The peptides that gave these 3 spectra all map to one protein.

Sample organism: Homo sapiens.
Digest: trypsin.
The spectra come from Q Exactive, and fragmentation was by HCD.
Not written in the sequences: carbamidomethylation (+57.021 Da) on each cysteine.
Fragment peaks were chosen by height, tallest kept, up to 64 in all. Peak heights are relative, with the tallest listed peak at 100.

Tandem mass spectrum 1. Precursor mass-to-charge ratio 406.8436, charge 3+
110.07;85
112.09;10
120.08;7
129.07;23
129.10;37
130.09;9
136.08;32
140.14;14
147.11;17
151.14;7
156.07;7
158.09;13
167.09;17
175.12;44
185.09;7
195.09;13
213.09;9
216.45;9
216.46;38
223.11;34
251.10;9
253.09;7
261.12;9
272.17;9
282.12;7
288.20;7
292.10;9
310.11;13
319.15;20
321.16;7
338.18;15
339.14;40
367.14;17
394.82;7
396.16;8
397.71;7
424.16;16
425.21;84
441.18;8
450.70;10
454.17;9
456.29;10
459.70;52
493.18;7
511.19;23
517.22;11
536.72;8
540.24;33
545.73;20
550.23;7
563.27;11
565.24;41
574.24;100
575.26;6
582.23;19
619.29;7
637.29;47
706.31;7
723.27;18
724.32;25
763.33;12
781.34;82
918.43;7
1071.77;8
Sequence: AGGDHGSPDSYR
Conf.: firm, 99%
Interpreted peaks: y1 175.12; y2 338.18; y3 425.21; y4 540.24; y5 637.29; y5 2+ 319.15; y6 724.32; y7 781.34; y8 2+ 459.70; y9 2+ 517.22; y10 2+ 545.73; y11 2+ 574.24; b2 129.07; b7 582.23; b10 2+ 441.18; y2-NH3 321.16; y5-H2O 619.29; y6-H2O 706.31; y7-H2O 763.33; y8-H2O 2+ 450.70; y10-H2O 2+ 536.72; y11-H2O 2+ 565.24; a3 158.09; int HG-CO 167.09; int SP 185.09; int HG 195.09; int PD 213.09; int SY-CO 223.11; int SY 251.10; int DH 253.09; int HGS 282.12; int GDH 310.11; int GGDH 367.14; H immonium 110.07; R-NH3 immonium 112.09; Y immonium 136.08

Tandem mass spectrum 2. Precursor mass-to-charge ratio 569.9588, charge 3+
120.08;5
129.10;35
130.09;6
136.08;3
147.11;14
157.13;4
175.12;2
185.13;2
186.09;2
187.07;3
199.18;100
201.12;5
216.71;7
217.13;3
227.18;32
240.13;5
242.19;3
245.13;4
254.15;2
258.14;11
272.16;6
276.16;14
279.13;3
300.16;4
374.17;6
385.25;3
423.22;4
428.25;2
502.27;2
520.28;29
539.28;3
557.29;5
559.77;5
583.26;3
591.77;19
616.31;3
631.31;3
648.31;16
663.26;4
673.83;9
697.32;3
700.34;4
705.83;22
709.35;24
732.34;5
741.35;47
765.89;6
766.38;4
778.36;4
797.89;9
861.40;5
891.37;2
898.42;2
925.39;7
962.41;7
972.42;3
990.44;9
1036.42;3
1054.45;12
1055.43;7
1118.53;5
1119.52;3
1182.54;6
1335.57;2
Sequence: LLAN(deam)LKEM(ox)EEPFEK
Conf.: firm, 99%
Interpreted peaks: y1 147.11; y2 276.16; y3 423.22; y4 520.28; y6 778.36; y7 925.39; y8 1054.45; y9 1182.54; y9 2+ 591.77; y10 2+ 648.31; y11 2+ 705.83; y12 2+ 741.35; y13 2+ 797.89; b2 227.18; y1-H2O 129.10; y1-NH3 130.09; y2-H2O 258.14; y4-H2O 502.27; y5-H2O 631.31; y7-CH4SO 861.40; y8-CH4SO 990.44; y8-H2O 1036.42; y9-CH4SO 1118.53; y9-CH4SO 2+ 559.77; y9-NH3 2+ 583.26; y10-CH4SO 2+ 616.31; y11-CH4SO 2+ 673.83; y11-NH3 2+ 697.32; y12-CH4SO 2+ 709.35; y12-H2O 2+ 732.34; y13-CH4SO 2+ 765.89; a2 199.18; int LA-CO 157.13; int LA 185.13; int AN(deam) 187.07; int PF-CO 217.13; int LK 242.19; int PF 245.13; int LAN(deam) 300.16; int EPF 374.17; F immonium 120.08

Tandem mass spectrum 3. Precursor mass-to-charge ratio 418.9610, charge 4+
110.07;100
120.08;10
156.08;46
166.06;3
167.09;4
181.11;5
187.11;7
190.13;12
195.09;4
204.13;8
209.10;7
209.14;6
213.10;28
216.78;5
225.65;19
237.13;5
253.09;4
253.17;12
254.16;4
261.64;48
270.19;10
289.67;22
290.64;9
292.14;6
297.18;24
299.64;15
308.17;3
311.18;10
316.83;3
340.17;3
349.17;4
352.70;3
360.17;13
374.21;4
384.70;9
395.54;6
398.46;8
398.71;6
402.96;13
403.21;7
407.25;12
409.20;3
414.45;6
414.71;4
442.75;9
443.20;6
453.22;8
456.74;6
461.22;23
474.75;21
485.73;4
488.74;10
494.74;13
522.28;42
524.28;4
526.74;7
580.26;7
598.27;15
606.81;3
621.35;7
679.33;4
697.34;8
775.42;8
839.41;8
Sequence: LRHDVM(ox)AHVHTFGH
Conf.: firm, 99%
Interpreted peaks: y1 156.08; y2 213.10; y3 360.17; y4 461.22; y5 598.27; y5 2+ 299.64; y6 697.34; y6 2+ 349.17; y8 2+ 453.22; y9 2+ 526.74; b2 270.19; b3 407.25; b3 2+ 204.13; b4 522.28; b4 2+ 261.64; b5 621.35; b5 2+ 311.18; b6 2+ 384.70; b7 839.41; b8 2+ 488.74; b10 2+ 606.81; y2-H2O 195.09; y5-H2O 580.26; y5-H2O 2+ 290.64; y6-H2O 679.33; y6-H2O 2+ 340.17; y9-CH4SO 2+ 494.74; b2-NH3 253.17; b7-CH4SO 775.42; p-CH4SO 4+ 402.96; p-H2O 4+ 414.45; p-NH3 4+ 414.71; int AH-CO 181.11; int AH 209.10; int HV-CO 209.14; int HV 237.13; int HD 253.09; int AHV 308.17; int RHD 409.20; H immonium 110.07; F immonium 120.08; p-CH4SO 4+ 13C 403.21

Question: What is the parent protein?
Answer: Adenylosuccinate lyase (ADSL, P30566).

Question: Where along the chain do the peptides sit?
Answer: AGGDHGSPDSYR (3-14), LRHDVMAHVHTFGH (84-97), LLANLKEMEEPFEK (271-284).

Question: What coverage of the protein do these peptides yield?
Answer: They cover 8% of the protein, 40 of its 484 residues.